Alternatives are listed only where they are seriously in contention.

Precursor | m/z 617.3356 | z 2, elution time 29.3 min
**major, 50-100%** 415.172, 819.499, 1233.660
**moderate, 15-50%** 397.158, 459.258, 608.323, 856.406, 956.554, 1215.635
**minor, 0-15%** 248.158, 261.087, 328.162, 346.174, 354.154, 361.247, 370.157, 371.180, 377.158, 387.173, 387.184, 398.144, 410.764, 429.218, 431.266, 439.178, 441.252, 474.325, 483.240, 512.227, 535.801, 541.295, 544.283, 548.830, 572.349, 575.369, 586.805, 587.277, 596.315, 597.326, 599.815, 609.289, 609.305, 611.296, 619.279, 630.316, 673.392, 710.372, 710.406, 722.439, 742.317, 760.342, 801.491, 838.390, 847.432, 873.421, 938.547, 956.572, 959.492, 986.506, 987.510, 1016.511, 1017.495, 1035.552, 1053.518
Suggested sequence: YNHPFTIITK
Reliability: 0.99
Molecular formula: C59H88N14O15 | Error: +1.0 ppm | Explained intensity: 71% | Bond coverage: 9 of 9 | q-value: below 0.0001 | Protein match: Radical SAM superfamily protein (CCNA_01391, A0A0H3C991) | Residues: 159-168 | Measured neutral mass: 1232.657 Da
What each peak is: 248.158 y2, 261.087 b2-NH3, 328.162 internal PFT-H2O, 346.174 internal PFT, 361.247 y3, 387.173 a3, 397.158 b3-H2O, 398.144 b3-NH3, 415.172 b3, 459.258 internal PFTI, 474.325 y4, 512.227 b4, 535.801 y9 2+, 544.283 b9 2+, 575.369 y5, 608.323 p-H2O 2+, 673.392 internal PFTIIT, 722.439 y6, 742.317 b6-H2O, 760.342 b6, 801.491 y7-H2O, 819.499 y7, 856.406 b7-NH3, 873.421 b7, 938.547 y8-H2O, 956.554 y8, 986.506 b8, 1233.660 p

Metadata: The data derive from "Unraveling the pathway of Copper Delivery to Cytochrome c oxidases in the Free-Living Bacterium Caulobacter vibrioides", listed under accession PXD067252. Taxonomy: Caulobacter vibrioides NA1000. Cleavage enzyme: trypsin. Data acquired on timsTOF Pro.